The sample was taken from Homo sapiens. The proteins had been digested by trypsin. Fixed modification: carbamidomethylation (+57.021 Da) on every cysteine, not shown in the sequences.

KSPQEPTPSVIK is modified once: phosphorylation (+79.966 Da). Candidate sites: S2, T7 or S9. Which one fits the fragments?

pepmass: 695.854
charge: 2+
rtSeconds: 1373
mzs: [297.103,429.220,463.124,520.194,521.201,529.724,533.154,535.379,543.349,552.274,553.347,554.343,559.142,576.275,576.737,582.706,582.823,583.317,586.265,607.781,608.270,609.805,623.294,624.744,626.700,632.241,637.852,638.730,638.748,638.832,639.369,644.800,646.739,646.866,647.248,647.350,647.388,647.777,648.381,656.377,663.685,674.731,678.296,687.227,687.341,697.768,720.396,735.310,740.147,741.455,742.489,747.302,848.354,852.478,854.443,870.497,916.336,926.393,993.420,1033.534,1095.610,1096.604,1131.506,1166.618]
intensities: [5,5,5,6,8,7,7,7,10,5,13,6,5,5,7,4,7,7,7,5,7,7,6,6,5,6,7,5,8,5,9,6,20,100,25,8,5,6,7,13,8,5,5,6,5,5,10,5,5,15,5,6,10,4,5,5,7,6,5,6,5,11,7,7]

Position of the modification: S2. Written out: KS(ph)PQEPTPSVIK. The evidence from y7+ at 741.455, b6+ at 747.302 and y10+ at 1095.610 fits S2 and not T7. Modification at S2 explains y5+ at 543.349, y7+ at 741.455 and b7+ at 848.354; modification at S9 does not.

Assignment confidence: confident
Labelled peaks: precursor-H3PO4++ at 646.866, y7+ at 741.455, b7+ at 848.354, y5+ at 543.349, b10+ at 1131.506, y11-H3PO4++ at 582.823, y11-NH3++ at 623.294, b6+ at 747.302, b10-H3PO4+ at 1033.534, b5-H2O+ at 632.241, y10+ at 1095.610, precursor-NH3++ at 687.341, y8+ at 870.497, b5-H3PO4+ at 552.274, y8-H2O+ at 852.478